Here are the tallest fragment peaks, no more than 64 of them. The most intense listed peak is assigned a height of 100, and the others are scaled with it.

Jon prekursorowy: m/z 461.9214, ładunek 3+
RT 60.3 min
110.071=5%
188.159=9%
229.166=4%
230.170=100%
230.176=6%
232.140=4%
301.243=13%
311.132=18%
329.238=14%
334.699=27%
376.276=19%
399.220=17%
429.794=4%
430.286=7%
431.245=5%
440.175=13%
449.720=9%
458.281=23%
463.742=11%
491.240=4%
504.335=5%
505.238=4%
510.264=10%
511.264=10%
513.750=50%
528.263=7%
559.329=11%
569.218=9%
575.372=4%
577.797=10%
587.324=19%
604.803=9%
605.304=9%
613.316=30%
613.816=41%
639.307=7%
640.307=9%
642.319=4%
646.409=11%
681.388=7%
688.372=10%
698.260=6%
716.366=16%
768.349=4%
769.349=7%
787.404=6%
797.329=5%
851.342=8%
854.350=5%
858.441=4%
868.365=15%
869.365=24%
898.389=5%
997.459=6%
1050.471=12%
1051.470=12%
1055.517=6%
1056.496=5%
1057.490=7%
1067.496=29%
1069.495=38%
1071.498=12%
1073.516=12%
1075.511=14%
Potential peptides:
* (+229.16)-VEEEAAQK(+229.16), carrying a sodium ion in place of a proton (+21.982 Da) at an undetermined site, probable, 90%
Neutral mass: 1382.742 Da
Fragment assignments:
110.071=5% <?>
188.159=9% <?>
229.166=4% <?>
230.170=100% <tag ion>
230.176=6% <?>
232.140=4% <?>
301.243=13% <a1>
311.132=18% <?>
329.238=14% <b1>
334.699=27% <?>
376.276=19% <y1>
399.220=17% <y5++>
429.794=4% <?>
430.286=7% <a2>
431.245=5% <?>
440.175=13% <?>
449.720=9% <?>
458.281=23% <b2>
463.742=11% <y6++>
491.240=4% <?>
504.335=5% <y2>
505.238=4% <?>
510.264=10% <?>
511.264=10% <?>
513.750=50% <?>
528.263=7% <y7++>
559.329=11% <a3>
569.218=9% <?>
575.372=4% <y3>
577.797=10% <?>
587.324=19% <b3>
604.803=9% <?>
605.304=9% <?>
613.316=30% <?>
613.816=41% <?>
639.307=7% <?>
640.307=9% <?>
642.319=4% <?>
646.409=11% <y4>
681.388=7% <?>
688.372=10% <?>
698.260=6% <?>
716.366=16% <?>
768.349=4% <?>
769.349=7% <?>
787.404=6% <?>
797.329=5% <?>
851.342=8% <?>
854.350=5% <?>
858.441=4% <?>
868.365=15% <?>
869.365=24% <?>
898.389=5% <?>
997.459=6% <?>
1050.471=12% <?>
1051.470=12% <?>
1055.517=6% <y7>
1056.496=5% <?>
1057.490=7% <?>
1067.496=29% <?>
1069.495=38% <?>
1071.498=12% <?>
1073.516=12% <?>
1075.511=14% <?>

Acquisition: Species of origin: Sus scrofa domesticus. Experimental condition: material: lung tissue; tmt mix: control and hydrogen sulfide inhalation lung samples; fraction: fraction 4. Enzyme used for proteolysis: trypsin. MS instrument: Orbitrap Fusion Lumos | fragmentation: HCD.